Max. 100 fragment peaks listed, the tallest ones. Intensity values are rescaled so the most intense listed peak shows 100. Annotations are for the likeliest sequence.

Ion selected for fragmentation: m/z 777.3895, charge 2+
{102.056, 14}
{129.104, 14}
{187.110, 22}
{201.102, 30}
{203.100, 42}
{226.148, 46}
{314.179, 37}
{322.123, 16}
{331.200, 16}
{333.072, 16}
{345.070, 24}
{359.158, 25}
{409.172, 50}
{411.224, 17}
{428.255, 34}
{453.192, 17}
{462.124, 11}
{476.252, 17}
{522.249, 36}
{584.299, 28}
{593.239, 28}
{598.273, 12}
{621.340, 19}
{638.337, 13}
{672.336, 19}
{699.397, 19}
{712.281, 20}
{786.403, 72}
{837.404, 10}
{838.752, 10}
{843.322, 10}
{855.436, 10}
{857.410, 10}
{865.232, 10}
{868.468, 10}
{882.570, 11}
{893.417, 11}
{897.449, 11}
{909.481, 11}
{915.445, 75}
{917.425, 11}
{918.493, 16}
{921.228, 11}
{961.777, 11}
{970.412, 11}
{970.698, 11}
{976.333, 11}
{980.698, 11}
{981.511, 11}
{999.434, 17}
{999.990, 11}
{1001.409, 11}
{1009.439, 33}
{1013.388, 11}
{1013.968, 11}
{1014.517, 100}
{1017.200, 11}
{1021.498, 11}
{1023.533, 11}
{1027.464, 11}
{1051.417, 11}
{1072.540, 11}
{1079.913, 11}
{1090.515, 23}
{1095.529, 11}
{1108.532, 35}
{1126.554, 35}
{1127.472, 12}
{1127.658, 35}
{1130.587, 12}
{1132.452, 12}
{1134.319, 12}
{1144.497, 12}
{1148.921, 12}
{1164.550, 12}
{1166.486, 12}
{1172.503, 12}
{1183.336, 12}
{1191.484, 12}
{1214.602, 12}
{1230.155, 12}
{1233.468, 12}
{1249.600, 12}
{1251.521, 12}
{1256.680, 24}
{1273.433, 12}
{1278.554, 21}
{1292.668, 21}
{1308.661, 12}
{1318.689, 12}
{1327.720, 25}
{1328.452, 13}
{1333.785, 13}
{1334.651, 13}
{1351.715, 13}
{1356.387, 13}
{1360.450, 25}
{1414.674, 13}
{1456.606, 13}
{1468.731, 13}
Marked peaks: {"203.10": "y2 +PS", "331.20": "y3 +K", "428.26": "y4 +P", "699.40": "y7 +DGV", "786.40": "y8 +S", "915.45": "y9 +E", "1014.52": "y10 +V", "1256.68": "y12 +EL", "1327.72": "y13 +A", "855.44": "b8", "970.41": "b9 +D", "1027.46": "b10 +G", "1126.55": "b11 +V", "1351.72": "b13 +PK", "314.18": "y3-NH3", "411.22": "y4-NH3", "897.45": "y9-H2O", "409.17": "b4-H2O", "522.25": "b5-H2O", "621.34": "b6-H2O", "837.40": "b8-H2O", "1009.44": "b10-H2O", "1108.53": "b11-H2O", "1334.65": "b13-NH3", "102.06": "a1", "359.16": "int(SDGV)"}
Leading candidate: EPAELVESDGVPKPS [almost certain, 99%]
Modified residues: none
Matched intensity: 42%
Cleavages seen: 11 of 14
Measured neutral mass: 1552.764 Da
Stretches of unproven order: E1-P2, E4-L5, P14-S15

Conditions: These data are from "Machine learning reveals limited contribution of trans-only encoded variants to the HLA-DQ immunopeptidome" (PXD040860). Sample: Homo sapiens. Experimental condition: run type: fraction series; strain: IHW09093; material: HLA-homozygous B lymphoblastoid cells; medium: RPMI with 15% fetal bovine serum and sodium pyruvate; extract: HLA-DQ-bound peptides (SPVL3 antibody affinity eluate); fraction: RP-HPLC fraction 18. Digestion: none; peptides measured without protease treatment. Acquisition was done on TripleTOF 5600.